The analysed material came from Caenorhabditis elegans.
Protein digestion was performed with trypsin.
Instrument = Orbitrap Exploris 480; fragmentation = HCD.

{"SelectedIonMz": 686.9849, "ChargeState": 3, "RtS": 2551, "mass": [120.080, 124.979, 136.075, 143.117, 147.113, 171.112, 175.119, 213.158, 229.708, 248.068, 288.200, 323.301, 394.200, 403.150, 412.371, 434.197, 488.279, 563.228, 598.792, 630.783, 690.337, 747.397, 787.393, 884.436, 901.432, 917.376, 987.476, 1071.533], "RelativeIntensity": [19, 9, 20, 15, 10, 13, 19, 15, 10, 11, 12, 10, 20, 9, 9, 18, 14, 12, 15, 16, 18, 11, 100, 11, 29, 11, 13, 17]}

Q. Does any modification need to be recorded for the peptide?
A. Yes. To report: carbamidomethylation on C2.

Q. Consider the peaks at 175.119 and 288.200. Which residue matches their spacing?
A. The distance between the peaks is 113.081, which fits the residue mass of leucine or isoleucine (L/I), 113.084.

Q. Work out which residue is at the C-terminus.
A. Arginine, R.

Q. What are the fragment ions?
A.
  143.117 internal-GL-CO
  171.112 internal-GL
  175.119 y1
  248.068 b2
  288.200 y2
  394.200 y7 2+
  488.279 y4
  690.337 y6
  787.393 y7
  901.432 y8
  917.376 b8
  1071.533 y10

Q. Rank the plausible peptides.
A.
1) SC(+57.02)ENPESLAGLNPSDAELR: near certain, 99%

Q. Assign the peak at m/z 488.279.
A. m/z 488.279 is due to y4, that is, the last 4 residues (AELR), charge 1+.